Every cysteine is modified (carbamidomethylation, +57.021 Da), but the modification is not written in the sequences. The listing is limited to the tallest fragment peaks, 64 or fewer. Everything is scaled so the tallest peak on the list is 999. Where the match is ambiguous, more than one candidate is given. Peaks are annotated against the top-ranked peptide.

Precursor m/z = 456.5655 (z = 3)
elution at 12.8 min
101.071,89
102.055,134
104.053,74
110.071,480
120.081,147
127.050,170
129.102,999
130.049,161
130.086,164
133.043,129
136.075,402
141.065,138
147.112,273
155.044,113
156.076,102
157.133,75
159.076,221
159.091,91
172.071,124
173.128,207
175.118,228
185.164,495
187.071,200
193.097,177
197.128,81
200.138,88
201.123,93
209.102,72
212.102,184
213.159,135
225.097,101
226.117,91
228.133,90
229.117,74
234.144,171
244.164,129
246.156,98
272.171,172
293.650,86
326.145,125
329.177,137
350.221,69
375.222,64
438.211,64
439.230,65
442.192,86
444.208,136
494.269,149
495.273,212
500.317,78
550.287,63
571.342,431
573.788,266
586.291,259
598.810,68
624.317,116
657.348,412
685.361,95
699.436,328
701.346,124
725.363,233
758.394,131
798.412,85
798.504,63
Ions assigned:
ion	m/z
y1+ +R	175.118
y2+ +P	272.171
y5+ +PCK	657.348
y5++	329.177
y6+ +T	758.394
y9++ +NNL	550.287
y10++ +P	598.810
b2+ +GN	172.071
b2-NH3+	155.044
immonium C(cam)	133.043
Rank 1: GNPNNLTPCKPR
Confidence: 0.90
Modified residues: only the fixed ones; Formula: C56H94N20O18S; Calculated monoisotopic mass: 1366.6776 Da; Explained intensity: 14%; Protein: Sushi, von Willebrand factor type A, EGF and pentraxin domain-containing protein 1-like (LOC116298780, A0A6P8ID34); Residues: 332-343; Neutral mass: 1366.675 Da; Order not fixed by the main ion series: G1-N2, N4-L6, P8-K10

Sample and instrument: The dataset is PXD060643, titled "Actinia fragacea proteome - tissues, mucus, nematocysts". This sample is of Actinia fragacea origin. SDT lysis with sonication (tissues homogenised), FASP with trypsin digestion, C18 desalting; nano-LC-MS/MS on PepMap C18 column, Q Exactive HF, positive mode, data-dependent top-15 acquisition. Conditions of this sample: extract: SDT buffer protein extract, trypsin digest. The sample was digested using trypsin. Run on Q Exactive HF, fragmented with HCD.